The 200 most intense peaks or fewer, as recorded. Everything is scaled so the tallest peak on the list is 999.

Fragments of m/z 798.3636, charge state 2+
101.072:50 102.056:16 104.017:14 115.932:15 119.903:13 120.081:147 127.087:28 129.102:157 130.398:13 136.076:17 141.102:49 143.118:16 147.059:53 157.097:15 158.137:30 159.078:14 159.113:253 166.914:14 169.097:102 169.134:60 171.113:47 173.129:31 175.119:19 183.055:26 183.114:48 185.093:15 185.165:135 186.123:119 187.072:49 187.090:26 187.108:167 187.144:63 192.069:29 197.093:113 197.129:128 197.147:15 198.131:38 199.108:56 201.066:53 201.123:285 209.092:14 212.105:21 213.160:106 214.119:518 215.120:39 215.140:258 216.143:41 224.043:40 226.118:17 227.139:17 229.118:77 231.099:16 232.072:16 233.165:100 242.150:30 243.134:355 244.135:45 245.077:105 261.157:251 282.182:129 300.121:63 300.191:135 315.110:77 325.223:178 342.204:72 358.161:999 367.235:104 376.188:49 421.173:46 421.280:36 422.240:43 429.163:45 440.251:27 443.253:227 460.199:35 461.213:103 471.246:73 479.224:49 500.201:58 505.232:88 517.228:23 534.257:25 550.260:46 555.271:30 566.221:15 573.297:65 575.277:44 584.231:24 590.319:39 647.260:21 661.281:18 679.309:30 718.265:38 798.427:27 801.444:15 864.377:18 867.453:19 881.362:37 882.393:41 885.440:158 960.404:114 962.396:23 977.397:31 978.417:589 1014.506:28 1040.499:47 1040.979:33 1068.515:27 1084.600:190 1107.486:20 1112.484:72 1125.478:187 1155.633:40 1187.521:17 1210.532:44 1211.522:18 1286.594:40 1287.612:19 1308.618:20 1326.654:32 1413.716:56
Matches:
  LEDIFPSDEAW[+31.9898]NK - 90%
Elemental formula: C71H102N16O26
Calculated mass: 1594.7151 Da
Share of listed intensity explained: 42%
Cleavages seen: 9 of 12
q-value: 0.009
Source protein: Oligopeptidase PepF (pepF, O31605)
Residues: 85-97
Protein's organism: Bacillus subtilis
Observed mass: 1594.713 Da
Matched peaks:
358.16	b3
978.42	y8
243.13	b2
215.14	a2
261.16	y2
443.25	a4
1125.48	y9
129.10	y1-H2O
120.08	immonium F
960.40	y8-H2O
461.21	y3-H2O
505.23	internal-EDIF
471.25	b4
300.12	internal-PSD
500.20	internal-PSDEA
376.19	internal-DIF
479.22	y3
550.26	y4
429.16	internal-PSDE
244.14	b2 M+1
216.14	a2 M+1
718.27	internal-PSDEAW[+31.9898]
881.36	y7
679.31	y5
1107.49	y9-H2O
102.06	immonium E

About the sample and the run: organism=Bacillus subtilis subsp. subtilis str. 168. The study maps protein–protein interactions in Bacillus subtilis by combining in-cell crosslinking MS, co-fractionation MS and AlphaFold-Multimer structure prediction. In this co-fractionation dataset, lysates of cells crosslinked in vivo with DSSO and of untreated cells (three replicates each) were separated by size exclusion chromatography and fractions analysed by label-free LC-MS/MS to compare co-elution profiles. Sample details: strain: 168. Digest: trypsin. Acquisition instrument: Q Exactive.